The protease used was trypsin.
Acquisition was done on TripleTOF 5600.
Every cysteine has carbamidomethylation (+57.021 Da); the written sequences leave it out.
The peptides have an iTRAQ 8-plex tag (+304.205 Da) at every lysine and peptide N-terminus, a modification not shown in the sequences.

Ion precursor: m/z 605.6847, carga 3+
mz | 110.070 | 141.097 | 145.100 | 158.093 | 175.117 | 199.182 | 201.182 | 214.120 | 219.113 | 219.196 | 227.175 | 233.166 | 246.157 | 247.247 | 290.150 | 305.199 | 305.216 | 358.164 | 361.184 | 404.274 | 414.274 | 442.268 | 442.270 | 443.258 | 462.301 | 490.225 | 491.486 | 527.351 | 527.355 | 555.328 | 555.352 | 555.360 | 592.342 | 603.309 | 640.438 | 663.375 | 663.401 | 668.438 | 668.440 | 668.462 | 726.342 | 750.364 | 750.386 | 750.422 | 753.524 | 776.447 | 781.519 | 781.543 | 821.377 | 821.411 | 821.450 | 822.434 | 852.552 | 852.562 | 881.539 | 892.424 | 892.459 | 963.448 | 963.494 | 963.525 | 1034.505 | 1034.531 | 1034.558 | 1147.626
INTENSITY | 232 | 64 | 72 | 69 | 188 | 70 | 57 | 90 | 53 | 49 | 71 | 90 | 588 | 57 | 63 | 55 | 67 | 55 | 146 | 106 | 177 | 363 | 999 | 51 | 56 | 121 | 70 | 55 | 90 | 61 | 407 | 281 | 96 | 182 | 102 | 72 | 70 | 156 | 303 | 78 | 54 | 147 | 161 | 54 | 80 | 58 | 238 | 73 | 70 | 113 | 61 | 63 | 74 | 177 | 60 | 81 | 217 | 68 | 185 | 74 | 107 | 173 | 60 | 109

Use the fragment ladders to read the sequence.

With m/z 605.6847 and charge 3+, the precursor has a neutral mass of 1814.032 Da.

y series read C-terminus first; origin at water plus a proton (19.018):
y1 175.117: +156.099 = R
y2 246.157: +71.040 = A
y3 361.184: +115.027 = D
y4 490.225: +129.041 = E
y5 603.309: +113.084 = L/I
y6 750.386: +147.077 = F
y7 821.411: +71.025 = A
y8 892.459: +71.048 = A
y9 963.494: +71.035 = A
y10 1034.531: +71.037 = A
y11 1147.626: +113.095 = L/I
Remainder from the last y ion to MH+: 667.41 = a gap that this step does not resolve

The b-ion series, read from the N-terminus, with a start of 1.007 (one proton):
b1 442.270: +441.263 = H with the terminal +304.21
b2 555.352: +113.082 = L/I
b3 668.440: +113.088 = L/I
b4 781.519: +113.079 = L/I
b5 852.562: +71.043 = A

The matching sequence is HLLLAAAAFIEDAR, which has a calculated mass of 1814.036 Da. Telling L from I takes more than these masses.

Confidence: 0.99
Fragment assignments: H immonium = 110.070; y1-17 = 158.093; y1 = 175.117; internal-LL-28 = 199.182; internal-AAA = 214.120; internal-AF = 219.113; internal-LL = 227.175; y2 = 246.157; internal-AAF = 290.150; internal-IED = 358.164; y3 = 361.184; a1 = 414.274; b1 = 442.270; b6^2 = 462.301; y4 = 490.225; a2 = 527.355; b2 = 555.352; y5 = 603.309; a3 = 640.438; b3 = 668.440; y6 = 750.386; a4 = 753.524; b12-18^2 = 776.447; b4 = 781.519; y7 = 821.411; b5 = 852.562; y8 = 892.459; y9 = 963.494; y10 = 1034.531; y11 = 1147.626